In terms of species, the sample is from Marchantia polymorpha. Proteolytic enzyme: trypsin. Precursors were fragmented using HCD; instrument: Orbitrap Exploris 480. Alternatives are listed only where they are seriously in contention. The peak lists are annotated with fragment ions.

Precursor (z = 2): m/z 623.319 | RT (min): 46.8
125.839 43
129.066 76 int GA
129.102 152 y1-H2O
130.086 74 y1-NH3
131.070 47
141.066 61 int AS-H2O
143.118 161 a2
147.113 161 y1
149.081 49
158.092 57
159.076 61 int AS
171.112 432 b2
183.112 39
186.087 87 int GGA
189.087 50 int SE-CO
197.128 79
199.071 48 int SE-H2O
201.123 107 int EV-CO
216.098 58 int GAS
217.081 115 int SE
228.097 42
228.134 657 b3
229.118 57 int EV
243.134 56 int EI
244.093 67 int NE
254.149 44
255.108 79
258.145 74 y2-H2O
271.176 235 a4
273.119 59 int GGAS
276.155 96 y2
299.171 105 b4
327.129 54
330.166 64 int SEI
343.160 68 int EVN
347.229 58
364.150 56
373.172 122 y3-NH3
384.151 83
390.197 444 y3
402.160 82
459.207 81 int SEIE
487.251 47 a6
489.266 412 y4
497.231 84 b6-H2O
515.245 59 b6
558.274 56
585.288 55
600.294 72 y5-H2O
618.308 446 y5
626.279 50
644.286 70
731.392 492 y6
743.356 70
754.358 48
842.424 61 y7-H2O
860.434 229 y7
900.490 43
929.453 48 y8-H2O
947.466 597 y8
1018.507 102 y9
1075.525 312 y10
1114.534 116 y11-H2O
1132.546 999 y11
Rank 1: IGGASEIEVNEK (0.99)
Modified residues: none
Molecular formula: C52H88N14O21
Calculated monoisotopic mass: 1244.6248 Da
Share of listed intensity explained: 87%
Bond coverage: 11 of 11
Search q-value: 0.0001
Observed mass: 1244.623 Da
Stretches of unproven order: none